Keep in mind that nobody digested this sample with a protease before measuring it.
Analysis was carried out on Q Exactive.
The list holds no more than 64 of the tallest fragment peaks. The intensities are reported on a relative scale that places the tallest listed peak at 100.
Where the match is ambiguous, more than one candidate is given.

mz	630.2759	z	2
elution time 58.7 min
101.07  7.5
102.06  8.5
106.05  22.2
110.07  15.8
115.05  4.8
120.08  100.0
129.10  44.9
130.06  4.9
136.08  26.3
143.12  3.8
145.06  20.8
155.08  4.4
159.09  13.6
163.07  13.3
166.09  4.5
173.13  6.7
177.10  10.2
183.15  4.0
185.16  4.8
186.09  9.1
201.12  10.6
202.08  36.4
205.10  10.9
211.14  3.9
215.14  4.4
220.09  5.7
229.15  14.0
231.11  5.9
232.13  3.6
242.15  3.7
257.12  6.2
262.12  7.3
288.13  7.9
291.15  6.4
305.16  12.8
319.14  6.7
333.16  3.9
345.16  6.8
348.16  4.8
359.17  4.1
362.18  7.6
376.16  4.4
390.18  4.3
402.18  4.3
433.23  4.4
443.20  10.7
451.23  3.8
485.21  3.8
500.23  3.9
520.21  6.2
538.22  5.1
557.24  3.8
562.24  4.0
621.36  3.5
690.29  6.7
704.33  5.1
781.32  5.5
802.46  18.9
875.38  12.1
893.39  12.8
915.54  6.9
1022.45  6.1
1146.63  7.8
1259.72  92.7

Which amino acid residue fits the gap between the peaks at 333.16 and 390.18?
A residue mass of 57.02, that of glycine (G), matches the observed gap of 57.02.

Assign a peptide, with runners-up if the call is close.
1. GAGFGAGGFGGGFGGS (confidence 99%)

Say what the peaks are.
  106.05 y(1)
  163.07 y(2)
  220.09 y(3)
  538.22 y(7)
  186.09 b(3)
  333.16 b(4)
  390.18 b(5)
  893.39 b(12)
  145.06 y(2)-H2O
  202.08 y(3)-H2O
  520.21 y(7)-H2O
  443.20 b(6)-H2O
  557.24 b(8)-H2O
  875.38 b(12)-H2O
  1022.45 b(13)-H2O
  101.07 a(2)
  305.16 a(4)
  362.18 a(5)
  262.12 GFG internal
  319.14 GGFG internal
  120.08 Imm-F

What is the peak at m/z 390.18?
The ion at m/z 390.18 is b(5), corresponding to the first 5 residues (GAGFG), charge 1+.